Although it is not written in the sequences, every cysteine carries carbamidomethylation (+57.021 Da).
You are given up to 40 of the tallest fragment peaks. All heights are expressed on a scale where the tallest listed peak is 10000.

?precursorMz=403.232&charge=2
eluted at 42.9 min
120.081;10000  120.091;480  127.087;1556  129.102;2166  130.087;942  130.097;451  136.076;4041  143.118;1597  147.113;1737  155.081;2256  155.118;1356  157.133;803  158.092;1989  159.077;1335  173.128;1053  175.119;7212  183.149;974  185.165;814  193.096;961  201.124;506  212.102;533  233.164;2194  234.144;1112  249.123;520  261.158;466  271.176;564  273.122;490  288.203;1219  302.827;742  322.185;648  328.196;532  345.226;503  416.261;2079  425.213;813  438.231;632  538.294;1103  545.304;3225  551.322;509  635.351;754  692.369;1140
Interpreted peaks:
* 120.081 = imm(F)
* 158.092 = y1-NH3
* 175.119 = y1
* 233.164 = a2
* 261.158 = b2
* 271.176 = y2-NH3
* 288.203 = y2
* 328.196 = y3-NH3
* 345.226 = y3
* 416.261 = y4
* 545.304 = y5
* 692.369 = y6
Ranking:
* LFEAGLR (confidence 99%)
Monoisotopic mass: 804.4494 Da | Share of listed intensity explained: 50% | Bond coverage: 6 of 6 | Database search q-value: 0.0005 | Taxon: Proteus mirabilis

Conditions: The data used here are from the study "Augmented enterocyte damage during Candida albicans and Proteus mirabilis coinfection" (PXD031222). Organisms in this study: Candida albicans and Proteus mirabilis HI4320. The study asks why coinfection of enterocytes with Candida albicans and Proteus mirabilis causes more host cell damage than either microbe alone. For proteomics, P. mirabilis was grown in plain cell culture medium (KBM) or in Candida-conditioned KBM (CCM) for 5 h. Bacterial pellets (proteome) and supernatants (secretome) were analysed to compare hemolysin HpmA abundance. Sample details: strain: HI4320; medium: KBM cell culture medium; treatment: none (unconditioned medium); time: 5 h. The enzyme used for digestion was trypsin. Data were collected on Q Exactive HF.